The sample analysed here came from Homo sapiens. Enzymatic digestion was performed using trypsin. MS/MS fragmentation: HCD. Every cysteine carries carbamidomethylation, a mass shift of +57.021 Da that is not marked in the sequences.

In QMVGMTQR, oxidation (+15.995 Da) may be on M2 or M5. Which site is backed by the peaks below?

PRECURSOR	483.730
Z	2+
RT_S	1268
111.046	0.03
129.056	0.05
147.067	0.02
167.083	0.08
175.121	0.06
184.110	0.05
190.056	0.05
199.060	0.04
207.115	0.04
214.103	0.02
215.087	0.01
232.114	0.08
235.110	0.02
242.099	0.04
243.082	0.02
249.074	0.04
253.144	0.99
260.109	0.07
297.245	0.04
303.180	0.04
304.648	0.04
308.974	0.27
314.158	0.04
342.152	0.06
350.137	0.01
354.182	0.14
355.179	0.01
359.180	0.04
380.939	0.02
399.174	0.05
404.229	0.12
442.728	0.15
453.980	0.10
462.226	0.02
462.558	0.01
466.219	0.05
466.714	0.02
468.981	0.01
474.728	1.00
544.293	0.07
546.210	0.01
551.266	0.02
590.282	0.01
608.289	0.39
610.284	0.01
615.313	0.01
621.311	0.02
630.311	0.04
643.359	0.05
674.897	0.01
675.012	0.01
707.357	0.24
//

The signal assigned to y6^2+ at 354.182, y5 at 608.289 and y6 at 707.357 is compatible with M5 and not with M2. The modification is located at M5, i.e. QMVGM[Oxidation]TQR.

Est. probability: 0.99
Ions assigned: 474.728 prec-18^2+, 608.289 y5, 707.357 y6, 354.182 y6^2+, 404.229 y3, 232.114 a2, 260.109 b2, 544.293 y5-64, 175.121 y1, 342.152 b3-17, 399.174 b4-17, 643.359 y6-64, 242.099 b2-18, 304.648 y5^2+, 359.180 b3, 303.180 y2, 551.266 y4, 243.082 b2-17, 546.210 b5-17, 590.282 y5-18